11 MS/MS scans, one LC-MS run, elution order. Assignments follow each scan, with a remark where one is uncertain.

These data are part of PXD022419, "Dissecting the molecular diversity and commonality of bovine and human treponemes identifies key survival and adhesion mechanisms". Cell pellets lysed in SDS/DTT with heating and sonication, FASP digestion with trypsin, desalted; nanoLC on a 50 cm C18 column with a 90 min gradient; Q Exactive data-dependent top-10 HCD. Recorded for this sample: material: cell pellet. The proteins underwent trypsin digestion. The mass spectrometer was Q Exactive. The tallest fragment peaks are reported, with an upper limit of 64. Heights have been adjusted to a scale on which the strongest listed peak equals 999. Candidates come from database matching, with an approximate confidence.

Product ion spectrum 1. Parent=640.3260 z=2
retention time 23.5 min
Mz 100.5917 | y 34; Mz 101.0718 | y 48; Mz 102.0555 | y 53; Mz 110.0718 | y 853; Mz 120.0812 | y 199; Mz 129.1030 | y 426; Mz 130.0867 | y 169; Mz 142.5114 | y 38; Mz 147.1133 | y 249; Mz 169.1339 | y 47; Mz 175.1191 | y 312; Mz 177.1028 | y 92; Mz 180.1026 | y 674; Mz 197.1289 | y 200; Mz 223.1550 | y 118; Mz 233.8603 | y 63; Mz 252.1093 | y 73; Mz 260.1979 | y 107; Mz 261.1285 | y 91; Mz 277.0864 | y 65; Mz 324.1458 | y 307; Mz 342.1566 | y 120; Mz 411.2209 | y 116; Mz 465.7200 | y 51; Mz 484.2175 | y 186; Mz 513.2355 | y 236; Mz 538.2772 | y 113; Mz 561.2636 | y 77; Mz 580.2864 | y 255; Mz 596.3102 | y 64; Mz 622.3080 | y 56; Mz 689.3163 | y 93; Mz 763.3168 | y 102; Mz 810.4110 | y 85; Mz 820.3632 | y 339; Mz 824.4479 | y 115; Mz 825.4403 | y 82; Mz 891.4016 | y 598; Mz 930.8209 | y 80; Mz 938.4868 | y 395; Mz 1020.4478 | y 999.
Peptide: GFHNVADKELK with a sodium ion in place of a proton (+21.982 Da) (unlocalised)
Match probability: 90%
Precursor neutral mass: 1278.637 Da
Fragment assignments:
mz,ion
1020.4478,b9
110.0718,imm(H)
891.4016,b8
129.1030,y1-H2O
938.4868,y8
324.1458,b3-H2O
147.1133,y1
120.0812,imm(F)
130.0867,y1-NH3
342.1566,b3
824.4479,y7
538.2772,y9(2+)
260.1979,y2
763.3168,b7
177.1028,a2
252.1093,int HN
102.0555,imm(E)

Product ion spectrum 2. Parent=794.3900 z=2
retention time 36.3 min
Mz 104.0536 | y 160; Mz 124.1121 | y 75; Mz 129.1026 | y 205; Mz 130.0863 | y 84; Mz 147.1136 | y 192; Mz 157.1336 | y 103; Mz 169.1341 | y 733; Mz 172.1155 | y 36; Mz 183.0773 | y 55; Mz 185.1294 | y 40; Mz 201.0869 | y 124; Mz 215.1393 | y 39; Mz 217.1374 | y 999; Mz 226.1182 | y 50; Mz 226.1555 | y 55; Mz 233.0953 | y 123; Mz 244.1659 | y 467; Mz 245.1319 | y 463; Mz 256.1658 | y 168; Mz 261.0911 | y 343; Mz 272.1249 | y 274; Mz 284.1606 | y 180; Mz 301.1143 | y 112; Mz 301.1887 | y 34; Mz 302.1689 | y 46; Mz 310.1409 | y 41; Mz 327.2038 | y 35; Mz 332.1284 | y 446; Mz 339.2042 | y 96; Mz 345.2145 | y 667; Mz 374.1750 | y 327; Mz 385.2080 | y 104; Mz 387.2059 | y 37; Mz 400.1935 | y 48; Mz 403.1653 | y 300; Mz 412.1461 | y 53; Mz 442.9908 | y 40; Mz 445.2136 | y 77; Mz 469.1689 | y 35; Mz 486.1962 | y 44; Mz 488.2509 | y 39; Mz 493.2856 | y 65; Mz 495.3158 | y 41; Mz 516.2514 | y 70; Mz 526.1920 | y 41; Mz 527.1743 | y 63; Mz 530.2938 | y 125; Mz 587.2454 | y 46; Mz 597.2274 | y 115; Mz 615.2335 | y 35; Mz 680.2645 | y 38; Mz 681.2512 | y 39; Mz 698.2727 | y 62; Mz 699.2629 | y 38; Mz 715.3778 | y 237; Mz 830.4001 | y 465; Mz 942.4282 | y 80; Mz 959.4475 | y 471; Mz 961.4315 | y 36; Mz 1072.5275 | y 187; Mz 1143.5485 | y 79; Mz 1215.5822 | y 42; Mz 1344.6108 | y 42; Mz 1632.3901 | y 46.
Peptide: IMEAAIEN[Deamidated]GQNATPK
Match probability: 99%
Formula: C66H110N18O25S; Bond coverage: 11 of 14; Precursor neutral mass: 1586.765 Da
Fragment assignments:
mz,ion
217.1374,a2
345.2145,y3
959.4475,y9
244.1659,y2
830.4001,y8
245.1319,b2
332.1284,int MEA
261.0911,int ME
374.1750,b3
403.1653,int MEAA
272.1249,int EAA
715.3778,y7
129.1026,y1-H2O
147.1136,y1
1072.5275,y10
256.1658,int AAI
104.0536,imm(M)
530.2938,y5
201.0869,int EA
233.0953,int ME-CO
301.1143,int N[Deamidated]GQ
385.2080,int EAAI
157.1336,int AI-CO
130.0863,y1-NH3
942.4282,y9-NH3
445.2136,b4
516.2514,b5
183.0773,int EA-H2O
226.1555,y2-H2O
1344.6108,b13
185.1294,int AI
488.2509,a5
327.2038,y3-H2O

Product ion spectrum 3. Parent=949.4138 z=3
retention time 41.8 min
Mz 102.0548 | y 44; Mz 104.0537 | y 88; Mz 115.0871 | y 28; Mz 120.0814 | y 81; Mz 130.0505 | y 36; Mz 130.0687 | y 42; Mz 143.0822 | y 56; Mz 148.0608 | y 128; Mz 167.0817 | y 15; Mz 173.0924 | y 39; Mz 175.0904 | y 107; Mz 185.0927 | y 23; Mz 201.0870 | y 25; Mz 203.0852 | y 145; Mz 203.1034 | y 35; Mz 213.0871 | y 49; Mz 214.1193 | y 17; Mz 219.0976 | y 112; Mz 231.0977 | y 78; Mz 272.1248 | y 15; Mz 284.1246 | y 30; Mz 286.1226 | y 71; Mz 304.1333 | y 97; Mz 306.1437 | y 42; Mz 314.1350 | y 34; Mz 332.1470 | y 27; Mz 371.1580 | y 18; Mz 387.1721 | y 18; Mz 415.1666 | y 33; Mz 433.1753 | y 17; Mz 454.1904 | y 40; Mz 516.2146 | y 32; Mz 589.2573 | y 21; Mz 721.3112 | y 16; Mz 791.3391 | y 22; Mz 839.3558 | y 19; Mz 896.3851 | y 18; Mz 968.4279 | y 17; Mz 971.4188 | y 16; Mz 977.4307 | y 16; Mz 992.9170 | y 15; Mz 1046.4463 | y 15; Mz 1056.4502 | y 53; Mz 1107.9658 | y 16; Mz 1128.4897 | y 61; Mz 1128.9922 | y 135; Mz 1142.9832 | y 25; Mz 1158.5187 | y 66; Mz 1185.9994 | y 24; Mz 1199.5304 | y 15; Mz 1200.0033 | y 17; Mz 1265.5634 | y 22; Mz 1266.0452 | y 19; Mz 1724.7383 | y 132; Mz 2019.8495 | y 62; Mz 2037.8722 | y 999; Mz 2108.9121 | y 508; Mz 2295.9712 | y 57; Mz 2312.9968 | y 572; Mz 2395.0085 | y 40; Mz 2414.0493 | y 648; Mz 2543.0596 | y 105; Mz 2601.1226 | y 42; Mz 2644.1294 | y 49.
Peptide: MATETGFAPSEGSEAAREQGGQAEAAAAE plus a sodium ion in place of a proton (+21.982 Da), site not determined
Match probability: 40%
Precursor neutral mass: 2845.220 Da
Fragment assignments:
mz,ion
2037.8722,y21
2414.0493,y25
2312.9968,y24
2108.9121,y22
203.0852,b2
1128.9922,y23(2+) iso1
1724.7383,y18
148.0608,y1
219.0976,y2
175.0904,a2
2543.0596,y26
304.1333,b3
104.0537,imm(M)
120.0814,imm(F)
231.0977,int TE
286.1226,b3-H2O
2019.8495,y21-H2O
1128.4897,y23(2+)
2295.9712,y24-NH3
143.0822,int AA
213.0871,int TE-H2O
2644.1294,y27
102.0548,imm(E)
306.1437,int TGF
173.0924,int AT
130.0505,y1-H2O
203.1034,int TE-CO
314.1350,int PSE
415.1666,b4-H2O
516.2146,b5-H2O
115.0871,int AA-CO
332.1470,int TET
201.0870,y2-H2O
185.0927,int PS
791.3391,b8-H2O
839.3558,y9
371.1580,int PSEG
433.1753,b4
214.1193,int AAA
1046.4463,y22-NH3(2+)
167.0817,int PS-H2O
272.1248,y3-H2O

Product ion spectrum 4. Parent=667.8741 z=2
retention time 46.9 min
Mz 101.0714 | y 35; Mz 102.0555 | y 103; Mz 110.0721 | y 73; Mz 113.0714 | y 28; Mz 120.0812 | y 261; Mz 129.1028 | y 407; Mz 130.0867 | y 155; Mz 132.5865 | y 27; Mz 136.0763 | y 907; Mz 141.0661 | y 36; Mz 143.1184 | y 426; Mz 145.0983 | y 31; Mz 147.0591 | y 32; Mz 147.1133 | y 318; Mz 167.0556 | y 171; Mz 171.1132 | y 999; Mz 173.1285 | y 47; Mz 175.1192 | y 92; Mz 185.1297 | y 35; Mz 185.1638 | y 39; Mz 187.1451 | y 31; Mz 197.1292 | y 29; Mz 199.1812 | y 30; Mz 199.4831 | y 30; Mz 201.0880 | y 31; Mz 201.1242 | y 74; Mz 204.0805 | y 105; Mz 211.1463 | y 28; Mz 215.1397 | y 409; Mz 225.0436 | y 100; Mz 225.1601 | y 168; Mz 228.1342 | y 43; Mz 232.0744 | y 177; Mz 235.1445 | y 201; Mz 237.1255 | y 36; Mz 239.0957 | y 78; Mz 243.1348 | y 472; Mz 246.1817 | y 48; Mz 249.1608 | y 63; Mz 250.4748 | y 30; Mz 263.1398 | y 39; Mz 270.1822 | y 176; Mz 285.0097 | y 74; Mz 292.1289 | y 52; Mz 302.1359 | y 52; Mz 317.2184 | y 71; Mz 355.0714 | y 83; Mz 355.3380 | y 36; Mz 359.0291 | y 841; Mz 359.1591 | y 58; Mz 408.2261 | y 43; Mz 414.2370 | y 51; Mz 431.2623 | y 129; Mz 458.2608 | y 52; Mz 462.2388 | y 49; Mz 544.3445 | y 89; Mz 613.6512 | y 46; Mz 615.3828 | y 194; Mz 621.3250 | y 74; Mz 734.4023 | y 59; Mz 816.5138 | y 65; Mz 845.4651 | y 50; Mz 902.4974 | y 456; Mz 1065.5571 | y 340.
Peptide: VAVYGTEALNGIK
Match probability: 99%
Formula: C60H99N15O19; Bond coverage: 9 of 12; Precursor neutral mass: 1333.734 Da
Fragment assignments:
mz,ion
171.1132,b2
136.0763,imm(Y)
902.4974,y9
143.1184,a2
129.1028,y1-H2O
1065.5571,y10
147.1133,y1
235.1445,int VY-CO
615.3828,y6
270.1822,b3
130.0867,y1-NH3
431.2623,y4
102.0555,imm(E)
544.3445,y5
317.2184,y3
359.1591,int GTEA
302.1359,int TEA
414.2370,y4-NH3
845.4651,y8
228.1342,int LN
263.1398,int VY
185.1297,int AL
201.0880,int EA

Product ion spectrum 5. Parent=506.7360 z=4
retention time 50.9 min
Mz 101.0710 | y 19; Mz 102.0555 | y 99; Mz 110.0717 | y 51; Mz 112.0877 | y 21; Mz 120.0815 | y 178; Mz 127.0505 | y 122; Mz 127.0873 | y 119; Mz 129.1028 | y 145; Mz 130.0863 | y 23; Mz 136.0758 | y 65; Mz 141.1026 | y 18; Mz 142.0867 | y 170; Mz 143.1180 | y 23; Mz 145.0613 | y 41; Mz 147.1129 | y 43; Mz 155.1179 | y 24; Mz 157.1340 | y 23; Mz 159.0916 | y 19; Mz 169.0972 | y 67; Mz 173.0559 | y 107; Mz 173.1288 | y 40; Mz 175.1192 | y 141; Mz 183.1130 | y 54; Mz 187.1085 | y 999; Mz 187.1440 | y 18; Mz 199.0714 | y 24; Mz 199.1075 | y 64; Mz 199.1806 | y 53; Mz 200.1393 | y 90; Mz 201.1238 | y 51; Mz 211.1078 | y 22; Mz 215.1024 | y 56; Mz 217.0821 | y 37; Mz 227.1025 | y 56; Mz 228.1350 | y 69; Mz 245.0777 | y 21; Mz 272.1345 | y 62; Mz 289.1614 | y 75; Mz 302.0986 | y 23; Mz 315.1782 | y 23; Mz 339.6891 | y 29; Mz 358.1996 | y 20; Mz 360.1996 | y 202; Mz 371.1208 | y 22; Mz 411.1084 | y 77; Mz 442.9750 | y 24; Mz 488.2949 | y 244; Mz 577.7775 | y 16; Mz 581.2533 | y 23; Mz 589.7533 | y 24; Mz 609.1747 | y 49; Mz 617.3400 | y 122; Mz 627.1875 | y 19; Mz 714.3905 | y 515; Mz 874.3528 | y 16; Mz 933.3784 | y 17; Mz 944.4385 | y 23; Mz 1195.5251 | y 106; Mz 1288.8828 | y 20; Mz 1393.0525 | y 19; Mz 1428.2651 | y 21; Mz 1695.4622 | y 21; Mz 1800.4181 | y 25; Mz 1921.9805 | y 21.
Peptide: DVGDESILNIDDPEKANR and an aluminium ion in place of three protons (+23.958 Da), position not fixed by the fragments
Match probability: 90%
Precursor neutral mass: 2022.915 Da
Fragment assignments:
mz,ion
187.1085,a2
714.3905,y6
488.2949,y4
360.1996,y3
175.1192,y1
617.3400,y5
1195.5251,b11
102.0555,imm(E)
200.1393,int KA
411.1084,b4
289.1614,y2
228.1350,int LN
199.1075,int PE-CO
272.1345,y2-NH3
227.1025,int PE
215.1024,b2
183.1130,int SI-H2O
201.1238,int SI
609.1747,b6-H2O
173.1288,int SI-CO
217.0821,int ES
199.0714,int ES-H2O
944.4385,y8
112.0877,imm(R-NH3)
627.1875,b6
577.7775,y10-NH3(2+)

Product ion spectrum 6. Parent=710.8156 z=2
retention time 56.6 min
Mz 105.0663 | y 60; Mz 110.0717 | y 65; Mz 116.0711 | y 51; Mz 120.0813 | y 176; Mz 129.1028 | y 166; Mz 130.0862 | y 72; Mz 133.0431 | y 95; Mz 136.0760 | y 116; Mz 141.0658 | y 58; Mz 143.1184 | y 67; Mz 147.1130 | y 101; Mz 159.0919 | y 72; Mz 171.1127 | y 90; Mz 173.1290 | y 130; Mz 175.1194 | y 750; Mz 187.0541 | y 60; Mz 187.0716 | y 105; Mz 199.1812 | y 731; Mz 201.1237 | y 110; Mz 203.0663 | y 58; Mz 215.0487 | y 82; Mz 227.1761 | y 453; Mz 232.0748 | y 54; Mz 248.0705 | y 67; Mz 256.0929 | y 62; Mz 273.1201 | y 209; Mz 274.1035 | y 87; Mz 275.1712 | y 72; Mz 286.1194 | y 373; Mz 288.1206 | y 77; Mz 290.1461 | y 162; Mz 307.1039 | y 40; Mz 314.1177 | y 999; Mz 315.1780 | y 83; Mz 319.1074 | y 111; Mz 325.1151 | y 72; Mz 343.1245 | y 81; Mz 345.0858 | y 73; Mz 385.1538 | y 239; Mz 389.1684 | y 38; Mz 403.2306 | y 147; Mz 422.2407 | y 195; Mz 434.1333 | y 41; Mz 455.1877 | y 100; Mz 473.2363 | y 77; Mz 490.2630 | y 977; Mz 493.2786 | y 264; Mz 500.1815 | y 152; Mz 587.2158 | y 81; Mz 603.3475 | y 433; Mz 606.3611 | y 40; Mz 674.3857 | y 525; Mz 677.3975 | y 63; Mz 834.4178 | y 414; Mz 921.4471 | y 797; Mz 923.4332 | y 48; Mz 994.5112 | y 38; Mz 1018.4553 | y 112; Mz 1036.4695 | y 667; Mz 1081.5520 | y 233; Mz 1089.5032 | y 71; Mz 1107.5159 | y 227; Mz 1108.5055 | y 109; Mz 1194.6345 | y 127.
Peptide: C[Pyro-carbamidomethyl]AVADSC[Carbamidomethyl]AISLDR
Match probability: 75%
Precursor neutral mass: 1419.617 Da
Fragment assignments:
mz,ion
314.1177,b3
490.2630,y4
921.4471,y8
175.1194,y1
1036.4695,y9
674.3857,y6
603.3475,y5
834.4178,y7
286.1194,a3
385.1538,b4
1107.5159,y10
273.1201,y2-NH3
290.1461,y2
500.1815,b5
403.2306,y3
173.1290,int IS-CO
1018.4553,y9-H2O
319.1074,int SC[Carbamidomethyl]A
201.1237,int IS
187.0716,int AD
133.0431,imm(C(cam))
171.1127,int AV
274.1035,int ADS
215.0487,b2
587.2158,b6
473.2363,y4-NH3
1089.5032,y10-H2O
248.0705,int SC[Carbamidomethyl]
143.1184,int AV-CO
256.0929,int ADS-H2O
187.0541,a2
203.0663,int DS
232.0748,int C[Carbamidomethyl]A
434.1333,int ADSC[Carbamidomethyl]

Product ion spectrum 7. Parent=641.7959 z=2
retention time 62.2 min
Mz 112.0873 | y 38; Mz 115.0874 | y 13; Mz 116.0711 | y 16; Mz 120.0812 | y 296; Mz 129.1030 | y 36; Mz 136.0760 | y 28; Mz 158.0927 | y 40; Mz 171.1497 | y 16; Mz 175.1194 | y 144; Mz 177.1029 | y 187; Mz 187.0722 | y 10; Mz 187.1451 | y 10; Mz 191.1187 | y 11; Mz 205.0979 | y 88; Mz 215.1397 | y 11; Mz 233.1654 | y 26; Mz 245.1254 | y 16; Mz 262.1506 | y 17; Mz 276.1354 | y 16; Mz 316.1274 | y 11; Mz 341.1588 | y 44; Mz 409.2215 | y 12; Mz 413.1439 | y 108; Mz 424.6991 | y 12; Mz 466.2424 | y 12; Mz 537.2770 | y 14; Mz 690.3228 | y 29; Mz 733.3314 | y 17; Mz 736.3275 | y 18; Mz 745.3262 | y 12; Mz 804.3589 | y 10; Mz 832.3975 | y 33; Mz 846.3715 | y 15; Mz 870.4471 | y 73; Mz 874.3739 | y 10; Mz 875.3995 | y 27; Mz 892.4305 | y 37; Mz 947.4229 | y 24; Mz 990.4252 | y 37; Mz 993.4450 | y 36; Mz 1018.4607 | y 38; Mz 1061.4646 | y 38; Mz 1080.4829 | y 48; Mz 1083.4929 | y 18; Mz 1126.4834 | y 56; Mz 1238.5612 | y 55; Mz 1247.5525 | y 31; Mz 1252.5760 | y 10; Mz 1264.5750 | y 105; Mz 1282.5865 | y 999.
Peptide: GFADAAFATFSR + a sodium ion in place of a proton (+21.982 Da) (site open)
Match probability: 90%
Precursor neutral mass: 1281.577 Da
Fragment assignments:
mz,ion
1282.5865,prec
120.0812,imm(F)
177.1029,a2
175.1194,y1
413.1439,b4
205.0979,b2
870.4471,y8
158.0927,y1-NH3
112.0873,imm(R-NH3)
1061.4646,y10-NH3
990.4252,y9-NH3
262.1506,y2
276.1354,b3
245.1254,y2-NH3
409.2215,y3
874.3739,b9

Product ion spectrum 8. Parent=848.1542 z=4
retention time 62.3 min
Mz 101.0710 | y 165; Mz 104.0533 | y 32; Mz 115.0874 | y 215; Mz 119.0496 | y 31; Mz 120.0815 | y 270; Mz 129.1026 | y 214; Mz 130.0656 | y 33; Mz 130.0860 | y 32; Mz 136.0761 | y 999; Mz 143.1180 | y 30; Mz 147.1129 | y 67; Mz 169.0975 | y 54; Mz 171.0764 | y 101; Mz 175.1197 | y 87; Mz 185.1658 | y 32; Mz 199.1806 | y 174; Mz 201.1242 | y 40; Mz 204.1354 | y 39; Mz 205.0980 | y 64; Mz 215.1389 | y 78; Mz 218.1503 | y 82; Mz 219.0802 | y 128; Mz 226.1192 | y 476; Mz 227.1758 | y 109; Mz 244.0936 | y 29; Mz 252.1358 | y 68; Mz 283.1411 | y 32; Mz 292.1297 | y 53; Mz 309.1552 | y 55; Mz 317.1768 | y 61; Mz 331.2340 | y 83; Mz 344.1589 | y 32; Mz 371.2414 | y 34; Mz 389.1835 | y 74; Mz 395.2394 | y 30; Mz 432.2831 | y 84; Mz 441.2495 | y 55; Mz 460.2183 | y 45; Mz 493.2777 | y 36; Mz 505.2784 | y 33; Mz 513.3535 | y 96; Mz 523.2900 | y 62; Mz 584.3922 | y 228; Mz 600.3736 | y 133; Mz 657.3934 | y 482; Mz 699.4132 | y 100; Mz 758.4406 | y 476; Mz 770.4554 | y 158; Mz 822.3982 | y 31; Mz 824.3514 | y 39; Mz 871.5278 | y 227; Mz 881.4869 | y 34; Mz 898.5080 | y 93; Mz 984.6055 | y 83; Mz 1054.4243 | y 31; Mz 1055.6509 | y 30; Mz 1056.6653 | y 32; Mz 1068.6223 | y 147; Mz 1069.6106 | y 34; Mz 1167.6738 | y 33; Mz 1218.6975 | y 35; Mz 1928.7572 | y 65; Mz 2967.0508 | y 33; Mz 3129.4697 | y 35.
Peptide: FGSN[Deamidated]GNWETEGKSDYEGSPQYALITGPATLAK
Match probability: 70%
Alternative assignments: FGSNGN[Deamidated]WETEGKSDYEGSPQYALITGPATLAK [15%]
Precursor neutral mass: 3388.588 Da
Fragment assignments (first sequence):
mz,ion
136.0761,imm(Y)
657.3934,y7
226.1192,int PQ
758.4406,y8
120.0815,imm(F)
871.5278,y9
129.1026,y1-H2O
199.1806,int LI-CO
101.0710,imm(Q)
600.3736,y6
227.1758,int LI
432.2831,y4
331.2340,y3
984.6055,y10
218.1503,y2
215.1389,int IT
389.1835,int PQY
147.1129,y1
1928.7572,b18-H2O
205.0980,b2
169.0975,int PA
292.1297,b3
460.2183,int PQYA
201.1242,y2-NH3
1218.6975,y12
130.0860,y1-NH3
1055.6509,y11

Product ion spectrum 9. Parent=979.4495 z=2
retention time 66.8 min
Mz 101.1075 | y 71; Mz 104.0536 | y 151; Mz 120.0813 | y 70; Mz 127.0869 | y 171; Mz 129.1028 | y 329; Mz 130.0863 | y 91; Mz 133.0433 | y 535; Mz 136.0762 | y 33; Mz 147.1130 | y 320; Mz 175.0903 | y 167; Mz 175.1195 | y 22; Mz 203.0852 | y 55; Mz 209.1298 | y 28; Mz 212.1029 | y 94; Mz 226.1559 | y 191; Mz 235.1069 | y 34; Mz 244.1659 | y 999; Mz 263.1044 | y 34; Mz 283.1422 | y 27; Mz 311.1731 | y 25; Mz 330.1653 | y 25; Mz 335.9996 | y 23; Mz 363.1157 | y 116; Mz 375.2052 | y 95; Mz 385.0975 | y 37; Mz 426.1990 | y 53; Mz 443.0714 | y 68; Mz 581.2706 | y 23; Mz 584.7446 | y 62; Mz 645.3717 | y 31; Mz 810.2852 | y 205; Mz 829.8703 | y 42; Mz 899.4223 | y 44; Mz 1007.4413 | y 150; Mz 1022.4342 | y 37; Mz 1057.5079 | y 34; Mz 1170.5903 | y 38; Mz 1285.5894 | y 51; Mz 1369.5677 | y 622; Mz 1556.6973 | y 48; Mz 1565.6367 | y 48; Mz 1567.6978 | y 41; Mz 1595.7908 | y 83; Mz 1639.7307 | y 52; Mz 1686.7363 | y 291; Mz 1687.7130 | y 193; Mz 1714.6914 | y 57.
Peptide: AMC[Carbamidomethyl]PNVDLVTMDITMPK, carrying a sodium ion in place of a proton (+21.982 Da) at an undetermined site
Match probability: 90%
Precursor neutral mass: 1956.884 Da
Fragment assignments:
mz,ion
244.1659,y2
1369.5677,b12
133.0433,imm(C(cam))
129.1028,y1-H2O
147.1130,y1
226.1559,y2-H2O
175.0903,a2
104.0536,imm(M)
363.1157,b3
375.2052,y3
212.1029,int PN
130.0863,y1-NH3
1595.7908,y14
101.1075,imm(K)
203.0852,b2
426.1990,int PNVD
1170.5903,y10
1057.5079,y9
311.1731,int PNV

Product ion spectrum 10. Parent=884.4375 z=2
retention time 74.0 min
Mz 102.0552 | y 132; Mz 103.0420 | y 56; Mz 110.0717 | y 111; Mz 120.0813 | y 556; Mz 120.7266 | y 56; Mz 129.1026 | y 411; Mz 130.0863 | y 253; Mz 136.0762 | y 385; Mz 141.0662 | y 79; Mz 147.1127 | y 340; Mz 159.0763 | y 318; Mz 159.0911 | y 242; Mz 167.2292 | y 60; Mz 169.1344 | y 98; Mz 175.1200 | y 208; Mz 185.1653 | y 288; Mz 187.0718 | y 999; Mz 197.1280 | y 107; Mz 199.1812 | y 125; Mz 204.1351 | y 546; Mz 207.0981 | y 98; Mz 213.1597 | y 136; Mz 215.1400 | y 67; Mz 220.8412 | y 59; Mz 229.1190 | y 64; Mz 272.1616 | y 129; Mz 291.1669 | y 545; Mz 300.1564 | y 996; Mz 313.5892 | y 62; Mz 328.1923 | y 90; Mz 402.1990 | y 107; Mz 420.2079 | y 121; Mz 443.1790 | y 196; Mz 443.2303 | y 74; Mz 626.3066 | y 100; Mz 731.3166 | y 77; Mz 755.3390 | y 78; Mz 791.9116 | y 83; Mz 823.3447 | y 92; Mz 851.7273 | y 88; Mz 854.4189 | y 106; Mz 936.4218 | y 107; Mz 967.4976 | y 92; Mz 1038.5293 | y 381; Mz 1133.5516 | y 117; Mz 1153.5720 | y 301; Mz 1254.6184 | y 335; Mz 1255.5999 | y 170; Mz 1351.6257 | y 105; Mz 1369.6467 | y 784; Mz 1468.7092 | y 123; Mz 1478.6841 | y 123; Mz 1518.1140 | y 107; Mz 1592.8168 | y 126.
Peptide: GELVDTDALVEALESGK + a sodium ion in place of a proton (+21.982 Da) (site open)
Match probability: 90%
Precursor neutral mass: 1766.860 Da
Fragment assignments:
mz,ion
187.0718,b2
300.1564,b3
1369.6467,y13
204.1351,y2
291.1669,y3
129.1026,y1-H2O
1038.5293,y10
147.1127,y1
1254.6184,y12
159.0763,a2
1153.5720,y11
185.1653,int LV-CO
130.0863,y1-NH3
213.1597,int LV
102.0552,imm(E)
272.1616,a3
1468.7092,y14
420.2079,y4
402.1990,y4-H2O
854.4189,y8
1351.6257,y13-H2O
967.4976,y9

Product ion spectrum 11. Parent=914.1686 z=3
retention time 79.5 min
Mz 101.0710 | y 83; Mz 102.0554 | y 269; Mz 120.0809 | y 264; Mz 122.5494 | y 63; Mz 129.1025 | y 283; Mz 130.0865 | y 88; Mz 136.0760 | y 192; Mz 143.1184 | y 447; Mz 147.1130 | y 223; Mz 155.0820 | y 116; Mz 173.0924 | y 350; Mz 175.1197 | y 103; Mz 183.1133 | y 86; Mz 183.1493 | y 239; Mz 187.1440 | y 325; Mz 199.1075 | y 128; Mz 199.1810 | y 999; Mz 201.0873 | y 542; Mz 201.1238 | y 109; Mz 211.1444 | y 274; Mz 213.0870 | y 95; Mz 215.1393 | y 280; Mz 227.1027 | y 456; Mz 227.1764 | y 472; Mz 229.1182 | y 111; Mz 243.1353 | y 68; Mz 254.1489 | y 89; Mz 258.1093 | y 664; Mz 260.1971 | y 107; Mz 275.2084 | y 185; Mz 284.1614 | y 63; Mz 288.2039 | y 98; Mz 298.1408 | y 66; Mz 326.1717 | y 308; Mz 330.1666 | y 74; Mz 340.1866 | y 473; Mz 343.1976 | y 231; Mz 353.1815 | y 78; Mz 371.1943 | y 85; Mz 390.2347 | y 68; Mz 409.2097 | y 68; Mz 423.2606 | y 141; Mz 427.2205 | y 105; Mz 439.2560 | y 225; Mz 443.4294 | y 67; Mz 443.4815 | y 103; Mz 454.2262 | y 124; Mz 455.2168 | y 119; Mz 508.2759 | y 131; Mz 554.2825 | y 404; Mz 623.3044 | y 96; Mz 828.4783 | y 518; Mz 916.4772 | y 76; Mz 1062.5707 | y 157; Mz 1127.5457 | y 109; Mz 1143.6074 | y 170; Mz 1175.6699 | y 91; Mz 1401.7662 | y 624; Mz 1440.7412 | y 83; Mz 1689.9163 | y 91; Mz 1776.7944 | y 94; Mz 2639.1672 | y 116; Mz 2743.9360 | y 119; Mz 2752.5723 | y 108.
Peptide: AEGITIDPIEVSIPEISFPLDIDKK via the M+1 peak
Match probability: 90%
Formula: C125H203N27O41; Bond coverage: 9 of 24; Precursor neutral mass: 2739.484 Da (M+1 peak)
Fragment assignments:
mz,ion
258.1093,b3
1401.7662,y12
201.0873,b2
828.4783,y7
340.1866,int PIE
554.2825,int PLDID
173.0924,a2
326.1717,int IDP
129.1025,y1-H2O
102.0554,imm(E)
120.0809,imm(F)
343.1976,a4
439.2560,int IDPI
147.1130,y1
275.2084,y2
454.2262,b5-H2O
455.2168,int DPIE
427.2205,int TIDP
1175.6699,y10
130.0865,y1-NH3
371.1943,b4
353.1815,b4-H2O
330.1666,int TID
390.2347,y3